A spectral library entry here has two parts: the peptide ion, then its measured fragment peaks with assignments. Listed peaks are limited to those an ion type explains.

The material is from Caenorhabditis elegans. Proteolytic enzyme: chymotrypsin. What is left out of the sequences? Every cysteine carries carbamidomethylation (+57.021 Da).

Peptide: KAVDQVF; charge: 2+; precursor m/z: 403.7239
101.071 5 Imm-Q
101.108 2 a1
120.081 98 Imm-F
143.118 3 internal AV-CO
166.087 100 y1
171.113 6 internal AV
182.129 4 b2-H2O
200.140 6 b2
215.103 3 internal VD
228.135 2 internal QV
244.093 18 internal DQ
271.213 3 a3
281.198 12 b3-H2O
286.140 3 internal AVD
299.208 22 b3
343.162 18 internal VDQ
396.225 6 b4-H2O
414.200 3 internal AVDQ
414.235 21 b4
442.230 2 internal VDQV
524.283 9 b5-H2O
542.294 19 b5
Certainty: 98%

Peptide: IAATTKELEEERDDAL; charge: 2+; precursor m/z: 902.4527
157.134 15 a2
173.092 6 internal AT
185.092 10 internal TT-H2O
185.129 47 b2
203.103 3 internal TT
226.119 7 internal AAT-H2O
230.150 20 internal TK
231.063 3 internal DD
244.130 7 internal AAT
256.166 19 b3
329.220 3 a4
331.199 3 internal TTK
339.204 8 b4-H2O
341.183 4 internal TKE-H2O
357.214 5 b4
359.194 3 internal TKE
440.251 7 b5-H2O
460.241 4 internal TTKE
516.208 2 internal ERDD
589.295 15 y5
664.822 3 y11-H2O++
697.389 7 b7-H2O
700.327 4 y6-H2O
715.401 10 b7
718.338 24 y6
810.395 10 y14++
828.487 4 b8
829.372 4 y7-H2O
847.381 28 y7
957.524 2 b9
958.413 10 y8-H2O
976.424 44 y8
1071.502 3 y9-H2O
1089.507 74 y9
1200.540 24 y10-H2O
1218.551 100 y10
1328.631 3 y11-H2O
1346.644 69 y11
1429.687 5 y12-H2O
1430.668 4 y12-NH3
1447.692 54 y12
1530.733 5 y13-H2O
1548.741 27 y13
1601.769 16 b14
1619.777 17 y14
1672.805 7 b15
1690.816 16 y15
Certainty: 99%

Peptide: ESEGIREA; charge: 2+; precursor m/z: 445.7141
102.055 29 a1
112.087 3 Imm-R-NH3
143.118 6 internal GI-CO
169.061 3 internal EG-H2O
171.113 4 internal GI
187.072 13 internal EG
189.087 19 a2
199.072 27 b2-H2O
201.087 11 y2-H2O
217.082 8 b2
219.098 1 y2
256.093 2 internal SEG-H2O
274.104 2 internal SEG
286.151 5 internal RE
327.215 7 internal GIR
328.114 5 b3-H2O
357.189 9 y3-H2O
375.199 65 y3
385.136 5 b4-H2O
456.257 8 internal EGIR
470.273 1 y4-H2O
488.283 19 y4
527.294 3 y5-H2O
545.305 100 y5
654.321 3 b6-H2O
656.337 24 y6-H2O
672.332 1 b6
674.348 28 y6
743.372 2 y7-H2O
761.380 12 y7
Certainty: 99%

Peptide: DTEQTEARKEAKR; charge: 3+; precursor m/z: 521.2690
175.119 26 y1
189.087 35 a2
199.071 22 b2-H2O
200.140 4 internal AK
201.087 3 internal EA
203.103 8 internal TE-CO
213.087 6 internal TE-H2O
217.082 14 b2
231.098 4 internal TE
328.115 8 b3-H2O
346.125 4 b3
374.251 12 y3
503.296 5 y4
515.263 7 precursor-H2O+++
536.302 10 y9-NH3++
841.506 4 y7-NH3
858.528 31 y7
969.555 5 y8-H2O
987.572 10 y8
1088.618 67 y9
1198.667 17 y10-H2O
1199.655 4 y10-NH3
1216.676 85 y10
1327.710 23 y11-H2O
1345.720 100 y11
Certainty: 99%